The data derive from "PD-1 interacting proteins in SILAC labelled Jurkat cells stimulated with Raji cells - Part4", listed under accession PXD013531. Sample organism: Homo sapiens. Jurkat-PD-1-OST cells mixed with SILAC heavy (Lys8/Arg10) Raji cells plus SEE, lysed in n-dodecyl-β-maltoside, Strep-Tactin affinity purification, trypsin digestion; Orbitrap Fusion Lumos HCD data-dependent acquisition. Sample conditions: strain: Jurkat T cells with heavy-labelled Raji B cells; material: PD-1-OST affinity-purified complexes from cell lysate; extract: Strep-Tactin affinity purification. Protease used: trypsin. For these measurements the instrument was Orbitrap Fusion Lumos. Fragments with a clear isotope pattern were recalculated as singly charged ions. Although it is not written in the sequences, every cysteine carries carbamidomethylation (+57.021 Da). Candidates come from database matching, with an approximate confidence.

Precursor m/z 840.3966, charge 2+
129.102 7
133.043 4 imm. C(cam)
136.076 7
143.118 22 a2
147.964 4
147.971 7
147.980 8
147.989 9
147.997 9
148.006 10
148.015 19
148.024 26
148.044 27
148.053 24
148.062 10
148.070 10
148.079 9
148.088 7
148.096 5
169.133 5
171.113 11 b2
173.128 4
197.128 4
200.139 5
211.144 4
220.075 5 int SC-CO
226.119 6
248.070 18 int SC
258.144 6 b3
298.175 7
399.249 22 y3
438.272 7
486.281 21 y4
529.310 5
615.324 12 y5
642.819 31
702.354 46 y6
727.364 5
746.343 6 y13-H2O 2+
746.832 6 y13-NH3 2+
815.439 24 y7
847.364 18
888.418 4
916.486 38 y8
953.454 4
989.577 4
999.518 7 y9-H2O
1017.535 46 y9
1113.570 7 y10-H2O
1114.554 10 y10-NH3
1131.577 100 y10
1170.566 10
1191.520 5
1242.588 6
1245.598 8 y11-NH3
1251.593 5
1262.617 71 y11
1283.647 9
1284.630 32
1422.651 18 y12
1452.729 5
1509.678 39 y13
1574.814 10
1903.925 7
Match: GISCMNTTLSESPFK[Label:13C(6)15N(2)]
Probability: 0.99
Lower-ranked matches: none found
Calculated mass: 1678.7786 Da
Mass error: +0.0 ppm
Explained intensity: 58%
Bonds covered: 11 of 14
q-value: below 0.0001
Protein: Inorganic pyrophosphatase (PPA1, Q15181)
Protein positions: 239-253
Order not shown by the fragments: G1-I2, P13-K15